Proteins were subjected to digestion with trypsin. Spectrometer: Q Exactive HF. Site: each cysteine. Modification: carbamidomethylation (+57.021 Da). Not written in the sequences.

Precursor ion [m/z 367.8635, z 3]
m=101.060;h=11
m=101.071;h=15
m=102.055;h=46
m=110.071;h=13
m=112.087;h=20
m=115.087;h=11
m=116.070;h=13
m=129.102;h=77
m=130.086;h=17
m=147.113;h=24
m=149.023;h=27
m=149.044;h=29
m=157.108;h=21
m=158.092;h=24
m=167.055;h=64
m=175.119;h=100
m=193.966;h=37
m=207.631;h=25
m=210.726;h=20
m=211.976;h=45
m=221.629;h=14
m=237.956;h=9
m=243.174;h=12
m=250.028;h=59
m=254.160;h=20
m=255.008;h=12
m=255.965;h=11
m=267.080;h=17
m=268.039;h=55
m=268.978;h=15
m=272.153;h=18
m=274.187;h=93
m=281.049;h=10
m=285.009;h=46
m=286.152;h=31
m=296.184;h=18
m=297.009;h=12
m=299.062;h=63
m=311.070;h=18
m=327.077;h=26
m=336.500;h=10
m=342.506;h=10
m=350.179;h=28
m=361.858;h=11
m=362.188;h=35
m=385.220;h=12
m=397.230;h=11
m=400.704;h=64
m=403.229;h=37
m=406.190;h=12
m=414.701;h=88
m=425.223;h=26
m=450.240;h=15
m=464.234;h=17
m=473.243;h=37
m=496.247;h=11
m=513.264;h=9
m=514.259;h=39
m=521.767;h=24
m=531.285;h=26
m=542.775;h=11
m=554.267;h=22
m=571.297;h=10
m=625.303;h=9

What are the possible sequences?
RREEQEVR (prob. 99%)

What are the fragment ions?
101.071 = imm(Q), 102.055 = imm(E), 112.087 = imm(R-NH3), 157.108 = b2 2+, 158.092 = y1-NH3, 175.119 = y1, 221.629 = b3 2+, 274.187 = y2, 286.152 = b4 2+, 296.184 = b2-NH3, 350.179 = b5 2+, 361.858 = parent-H2O 3+, 362.188 = parent-NH3 3+, 385.220 = y3-H2O, 403.229 = y3, 406.190 = b6-NH3 2+, 414.701 = b6 2+, 425.223 = b3-NH3, 464.234 = b7 2+, 473.243 = y7 2+, 514.259 = y4-NH3, 531.285 = y4, 554.267 = b4-NH3, 571.297 = b4

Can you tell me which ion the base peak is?
The signal at m/z 175.119 is annotated y1: the last residue (R), charge 1+.

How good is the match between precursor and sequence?
Taking 367.8635 as the calculated m/z, the error equals 0.0 ppm.